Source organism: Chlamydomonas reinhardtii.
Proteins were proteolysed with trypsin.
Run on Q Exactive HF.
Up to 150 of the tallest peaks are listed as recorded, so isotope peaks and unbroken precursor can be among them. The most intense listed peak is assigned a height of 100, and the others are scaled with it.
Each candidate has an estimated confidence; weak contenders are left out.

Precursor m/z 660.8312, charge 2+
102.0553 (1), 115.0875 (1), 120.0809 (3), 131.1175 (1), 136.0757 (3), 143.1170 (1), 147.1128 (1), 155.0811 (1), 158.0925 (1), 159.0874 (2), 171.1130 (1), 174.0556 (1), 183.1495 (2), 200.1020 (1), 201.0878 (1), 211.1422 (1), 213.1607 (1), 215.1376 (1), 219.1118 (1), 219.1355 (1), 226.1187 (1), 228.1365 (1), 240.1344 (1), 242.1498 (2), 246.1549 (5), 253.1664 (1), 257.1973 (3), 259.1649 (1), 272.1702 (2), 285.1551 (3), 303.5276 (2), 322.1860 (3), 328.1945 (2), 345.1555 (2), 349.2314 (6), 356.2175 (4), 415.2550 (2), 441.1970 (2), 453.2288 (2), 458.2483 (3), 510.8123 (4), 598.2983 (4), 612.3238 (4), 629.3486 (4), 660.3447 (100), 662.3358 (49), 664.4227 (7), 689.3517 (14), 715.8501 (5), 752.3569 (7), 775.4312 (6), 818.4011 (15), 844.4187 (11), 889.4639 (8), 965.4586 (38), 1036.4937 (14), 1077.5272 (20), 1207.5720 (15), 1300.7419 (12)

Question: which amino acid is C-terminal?
Arginine, symbol R.

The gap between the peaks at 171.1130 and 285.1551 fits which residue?
The two peaks differ by 114.0421; this matches asparagine (N), residue mass 114.0429.

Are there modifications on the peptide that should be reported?
No modifications to list.

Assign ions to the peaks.
246.1549 is y2 +AR | 689.3517 is y6 | 818.4011 is y7 +E | 965.4586 is y8 +F | 1036.4937 is y9 +A | 1207.5720 is y11 +GN | 171.1130 is b2 +IG | 285.1551 is b3 +N | 158.0925 is y1-NH3 | 143.1170 is a2 | 215.1376 is internal-LT | 219.1118 is internal-AF | 102.0553 is imm(E) | 120.0809 is imm(F)

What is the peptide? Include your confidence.
1. IGNAFENLTDAR (confidence 99%)

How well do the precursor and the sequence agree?
Calc. m/z 660.8308, error +0.7 ppm.

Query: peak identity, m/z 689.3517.
At m/z 689.3517: y6, corresponding to the last 6 residues (NLTDAR), charge 1+.

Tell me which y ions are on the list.
y2, y6, y7, y8, y9 and y11.